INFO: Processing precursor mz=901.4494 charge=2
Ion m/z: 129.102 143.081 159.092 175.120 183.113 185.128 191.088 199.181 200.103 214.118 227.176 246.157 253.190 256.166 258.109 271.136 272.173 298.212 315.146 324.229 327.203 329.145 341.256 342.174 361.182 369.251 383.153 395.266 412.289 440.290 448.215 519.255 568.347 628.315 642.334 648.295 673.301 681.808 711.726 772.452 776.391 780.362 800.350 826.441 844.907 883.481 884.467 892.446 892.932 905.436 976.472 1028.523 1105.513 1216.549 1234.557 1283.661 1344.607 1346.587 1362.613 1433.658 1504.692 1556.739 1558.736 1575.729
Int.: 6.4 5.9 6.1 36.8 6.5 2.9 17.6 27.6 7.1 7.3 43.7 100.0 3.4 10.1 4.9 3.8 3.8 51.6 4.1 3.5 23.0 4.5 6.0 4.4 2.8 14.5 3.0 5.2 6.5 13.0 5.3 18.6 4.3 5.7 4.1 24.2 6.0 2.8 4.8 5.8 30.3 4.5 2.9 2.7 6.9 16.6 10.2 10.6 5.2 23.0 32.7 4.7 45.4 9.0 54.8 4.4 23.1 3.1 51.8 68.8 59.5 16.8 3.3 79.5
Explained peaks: {"y(1) +R": 175.120, "y(2) +A": 246.157, "y(3) +D": 361.182, "y(4) +S": 448.215, "y(5) +A": 519.255, "y(6) +E": 648.295, "y(7) +K": 776.391, "y(8) +E": 905.436, "y(9) +A": 976.472, "y(10) +E": 1105.513, "y(11) +E": 1234.557, "y(12) +Q": 1362.613, "y(12)++": 681.808, "y(13) +A": 1433.658, "y(14) +A": 1504.692, "y(15) +A": 1575.729, "y(16)++ +L": 844.907, "b(2) +LL": 227.176, "b(3) +A": 298.212, "b(4) +A": 369.251, "b(5) +A": 440.290, "b(6) +Q": 568.347, "b(8) +EE": 826.441, "b(12)": 1283.661, "b(12)++": 642.334, "b(15) +ASD": 1556.739, "y(11)-H2O": 1216.549, "y(12)-H2O": 1344.607, "y(12)-NH3++": 673.301, "a(2)": 199.181, "a(4)": 341.256, "precursor-H2O++": 892.446, "precursor-NH3++": 892.932, "internal AA": 143.081, "internal LA": 185.128, "internal AQ": 200.103, "internal AAA": 214.118, "internal LAA": 256.166, "internal QE": 258.109, "internal LAAA": 327.203, "internal AQE": 329.145}
Proposed peptide: LLAAAQEEAEKEASDAR (confidence 0.99)
Mass error: -0.6 ppm
Backbone bonds with an ion: 16 of 16
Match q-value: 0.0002
Protein: Peptide chain release factor 1 (prfA, A0ABY3YZS3)
Protein's organism: Streptomyces rimosus
Order not fixed by the main ion series: none

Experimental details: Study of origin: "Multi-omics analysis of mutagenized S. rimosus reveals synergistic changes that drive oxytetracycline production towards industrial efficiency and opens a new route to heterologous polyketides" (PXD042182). The sample was obtained from Streptomyces rimosus subsp. rimosus. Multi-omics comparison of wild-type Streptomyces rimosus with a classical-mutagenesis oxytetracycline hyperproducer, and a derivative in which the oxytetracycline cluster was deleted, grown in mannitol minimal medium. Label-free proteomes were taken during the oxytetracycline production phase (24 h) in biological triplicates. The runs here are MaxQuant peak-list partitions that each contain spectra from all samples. Conditions of this sample: material: cells. Proteolysis: trypsin. Instrument = Q Exactive HF. Fragment peaks have been charge-reduced to 1+ wherever their charge could be determined.